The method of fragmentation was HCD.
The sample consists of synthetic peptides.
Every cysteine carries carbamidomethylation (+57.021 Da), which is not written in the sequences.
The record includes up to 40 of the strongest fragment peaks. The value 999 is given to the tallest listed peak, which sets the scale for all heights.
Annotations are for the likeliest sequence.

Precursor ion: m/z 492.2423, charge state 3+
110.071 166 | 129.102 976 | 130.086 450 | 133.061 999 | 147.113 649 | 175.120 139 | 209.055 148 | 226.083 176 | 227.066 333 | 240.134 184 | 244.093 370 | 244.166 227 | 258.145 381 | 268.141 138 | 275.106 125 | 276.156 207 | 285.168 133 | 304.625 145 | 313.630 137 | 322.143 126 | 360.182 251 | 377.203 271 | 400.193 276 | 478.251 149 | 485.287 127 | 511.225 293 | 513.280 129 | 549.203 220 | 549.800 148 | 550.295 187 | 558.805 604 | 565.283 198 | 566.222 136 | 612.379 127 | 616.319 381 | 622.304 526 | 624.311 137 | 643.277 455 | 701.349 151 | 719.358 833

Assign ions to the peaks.
129.102 -> y1-H2O; 130.086 -> y1-NH3; 147.113 -> y1; 226.083 -> b2-H2O; 227.066 -> b2-NH3; 244.093 -> b2; 258.145 -> y2-H2O; 276.156 -> y2; 285.168 -> int(QR); 313.630 -> b5-NH3^2; 322.143 -> b5^2; 360.182 -> y7^2; 377.203 -> y3; 400.193 -> int(DQR); 478.251 -> y4; 513.280 -> int(DQRL); 549.800 -> y10-H2O^2; 550.295 -> y10-NH3^2; 558.805 -> y10^2; 565.283 -> y5; 616.319 -> y11^2; 622.304 -> y6; 643.277 -> b5; 701.349 -> y7-H2O; 719.358 -> y7

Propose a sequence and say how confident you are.
DQDQRLPGSTTEK
Probability correct: 0.99

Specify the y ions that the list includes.
y1, y2, y3, y4, y5, y6, y7, y10 and y11.

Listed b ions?
b2 and b5.

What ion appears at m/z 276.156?
That peak, m/z 276.156, is y2: the last 2 residues (EK), charge 1+.

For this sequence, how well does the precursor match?
The calculated m/z comes out at 492.2426, for an error of -0.6 ppm.